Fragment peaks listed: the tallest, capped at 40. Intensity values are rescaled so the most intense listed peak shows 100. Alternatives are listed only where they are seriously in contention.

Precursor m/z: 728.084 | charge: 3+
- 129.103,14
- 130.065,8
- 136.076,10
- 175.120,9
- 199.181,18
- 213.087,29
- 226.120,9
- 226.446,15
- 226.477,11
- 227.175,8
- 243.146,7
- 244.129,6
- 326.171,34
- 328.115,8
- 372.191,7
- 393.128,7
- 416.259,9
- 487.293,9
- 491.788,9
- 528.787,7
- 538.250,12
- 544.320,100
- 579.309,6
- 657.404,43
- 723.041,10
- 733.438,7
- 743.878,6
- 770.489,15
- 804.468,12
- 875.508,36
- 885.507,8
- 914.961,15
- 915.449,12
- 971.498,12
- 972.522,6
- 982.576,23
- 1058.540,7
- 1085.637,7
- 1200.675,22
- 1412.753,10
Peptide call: LLQQLHAAPLDPDLLGAAVAR
Assignment confidence: 0.99
Other contenders: none
Formula: C98H164N28O28; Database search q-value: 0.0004; Neutral mass: 2181.230 Da
Fragment ions:
ion	m/z
y1	175.12
a2	199.18
internal DP	213.09
b2	227.18
internal PLD	326.17
internal DPD	328.12
y4	416.26
y5	487.29
y10^2	491.79
internal PLDPD	538.25
y6	544.32
y7	657.40
b6	733.44
y8	770.49
b7	804.47
b8	875.51
y9	885.51
y10	982.58
b10	1085.64
b11	1200.68
b13	1412.75

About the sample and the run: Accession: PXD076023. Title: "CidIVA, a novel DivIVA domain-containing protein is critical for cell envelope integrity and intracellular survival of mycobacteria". The sample: organism: Mycobacterium smegmatis; material: cell lysate immunoprecipitate; treatment: anti-FLAG pull-down; time: 12 h growth. Enzyme used for proteolysis: trypsin. Tandem mass spectra were obtained on orbitrap by means of HCD fragmentation.